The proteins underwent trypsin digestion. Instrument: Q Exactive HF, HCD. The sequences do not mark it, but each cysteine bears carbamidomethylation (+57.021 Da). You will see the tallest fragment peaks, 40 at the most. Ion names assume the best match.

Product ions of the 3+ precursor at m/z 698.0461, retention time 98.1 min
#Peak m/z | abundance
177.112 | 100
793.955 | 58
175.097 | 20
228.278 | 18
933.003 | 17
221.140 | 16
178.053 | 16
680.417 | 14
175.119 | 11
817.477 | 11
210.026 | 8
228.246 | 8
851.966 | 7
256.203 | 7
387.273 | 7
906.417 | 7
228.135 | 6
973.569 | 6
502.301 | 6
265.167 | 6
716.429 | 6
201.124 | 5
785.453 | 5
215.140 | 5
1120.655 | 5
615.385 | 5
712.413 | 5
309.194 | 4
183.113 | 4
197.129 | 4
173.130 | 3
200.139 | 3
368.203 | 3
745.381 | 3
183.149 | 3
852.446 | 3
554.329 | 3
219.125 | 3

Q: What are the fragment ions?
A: y_1 = 175.119, y_3 = 387.273, y_4 = 502.301, y_5 = 615.385, y_6 = 716.429, y_7 = 817.477, y_9 = 973.569, y_14++ = 793.955, y_16++ = 933.003, b_3 = 228.135, a_3 = 200.139, internal PNR = 368.203

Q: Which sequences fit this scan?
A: AGVYDPNRVFGVTTLDIVR, 0.99

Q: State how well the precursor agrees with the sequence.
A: Calc. m/z 698.0444, error +2.5 ppm.

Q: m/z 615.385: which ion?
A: mz=615.385; ion=y_5; description=the last 5 residues (LDIVR), charge 1+